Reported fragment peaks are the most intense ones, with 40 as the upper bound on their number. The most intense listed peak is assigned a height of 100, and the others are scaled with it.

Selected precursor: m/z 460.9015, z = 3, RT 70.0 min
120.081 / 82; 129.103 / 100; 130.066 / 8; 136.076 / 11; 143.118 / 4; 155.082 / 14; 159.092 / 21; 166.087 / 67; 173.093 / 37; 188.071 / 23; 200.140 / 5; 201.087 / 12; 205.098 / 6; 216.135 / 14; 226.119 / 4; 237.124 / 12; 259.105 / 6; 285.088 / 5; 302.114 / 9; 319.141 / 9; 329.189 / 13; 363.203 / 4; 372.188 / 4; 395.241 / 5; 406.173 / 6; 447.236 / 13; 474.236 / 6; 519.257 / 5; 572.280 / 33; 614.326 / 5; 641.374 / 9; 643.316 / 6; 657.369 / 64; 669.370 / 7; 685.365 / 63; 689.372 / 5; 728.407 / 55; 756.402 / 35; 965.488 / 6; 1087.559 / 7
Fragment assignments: 120.081 is immonium F, 159.092 is immonium W, 173.093 is a2, 201.087 is b2, 205.098 is y1, 259.105 is internal SGN, 302.114 is y2-NH3, 319.141 is y2, 363.203 is internal SKF, 372.188 is internal SGNI, 406.173 is internal FSGN, 447.236 is y3, 965.488 is y8
What it could be:
1) AESKFSGNIKNW: 90%
Monoisotopic mass: 1379.6834 Da
Precursor mass error: -0.5 ppm
Bond coverage: 5 of 11
Species: Homo sapiens
Neutral mass: 1379.683 Da

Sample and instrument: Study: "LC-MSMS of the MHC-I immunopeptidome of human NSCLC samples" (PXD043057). The sample was obtained from Homo sapiens. The sample: material: lung tumor tissue; clinical group: non-small cell lung carcinoma; extract: MHC class I immunoprecipitation (W6/32), eluted peptides. No protease digestion was performed before the peptides were measured. MS used: orbitrap.